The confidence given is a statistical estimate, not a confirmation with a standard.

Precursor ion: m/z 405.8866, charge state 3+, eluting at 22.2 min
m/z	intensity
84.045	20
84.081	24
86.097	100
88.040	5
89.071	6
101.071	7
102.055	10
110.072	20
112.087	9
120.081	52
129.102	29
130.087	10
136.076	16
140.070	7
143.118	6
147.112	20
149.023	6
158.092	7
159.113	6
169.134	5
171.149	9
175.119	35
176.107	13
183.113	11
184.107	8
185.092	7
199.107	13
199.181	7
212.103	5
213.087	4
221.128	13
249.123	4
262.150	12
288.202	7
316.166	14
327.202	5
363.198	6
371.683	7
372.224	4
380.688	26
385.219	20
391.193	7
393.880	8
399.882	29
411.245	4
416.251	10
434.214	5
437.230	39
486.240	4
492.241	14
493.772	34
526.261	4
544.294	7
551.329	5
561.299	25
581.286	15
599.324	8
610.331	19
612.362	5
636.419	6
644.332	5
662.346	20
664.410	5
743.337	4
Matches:
  QTLLEQGRDR: 99%
Modified residues: none
Formula: C49H86N18O18
Share of listed intensity explained: 42%
Backbone bonds with an ion: 6 of 9
From protein: Putative aminopeptidase N (TGGT1_224350A, S7WBR7)
Measured neutral mass: 1214.638 Da
Order not fixed by the main ion series: Q6-D9
Peak identities: 175.119 (y1) | 316.166 (y5^2+) | 380.688 (y6^2+) | 437.230 (y7^2+) | 493.772 (y8^2+) | 544.294 (y9^2+) | 363.198 (y9^3+) | 158.092 (y1-17) | 486.240 (y4-17) | 743.337 (y6-17) | 371.683 (y6-18^2+) | 212.103 (b2-18) | 213.087 (b2-17) | 101.071 (a1) | 399.882 (p-18^3+) | 84.045 (Imm-E-18) | 86.097 (Imm-L/I) | 88.040 (Imm-D) | 102.055 (Imm-E) | 112.087 (Imm-R-17)

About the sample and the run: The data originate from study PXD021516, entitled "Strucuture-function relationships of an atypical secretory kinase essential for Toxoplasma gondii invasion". Material from Toxoplasma gondii GT1 was analysed. RON4 immunoprecipitate run into SDS-PAGE gel, in-gel trypsin digestion, nanoLC (Easy nLC 1000, C18) on Q Exactive Plus Orbitrap. The protease here was trypsin. The data come from Q Exactive Plus.